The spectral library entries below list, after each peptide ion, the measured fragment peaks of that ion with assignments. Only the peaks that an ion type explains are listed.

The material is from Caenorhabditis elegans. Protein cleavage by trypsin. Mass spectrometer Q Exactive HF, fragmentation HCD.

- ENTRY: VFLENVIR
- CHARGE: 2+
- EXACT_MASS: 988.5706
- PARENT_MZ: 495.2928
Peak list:
72.081 [81.4] "Imm-V"
86.096 [53.1] "Imm-L/I"
120.081 [100.0] "Imm-F"
175.119 [17.4] "y1"
219.149 [80.8] "a2"
247.145 [30.0] "b2"
501.313 [17.4] "y4"
630.360 [38.8] "y5"
743.442 [87.8] "y6"
890.504 [22.0] "y7"
How sure: near certain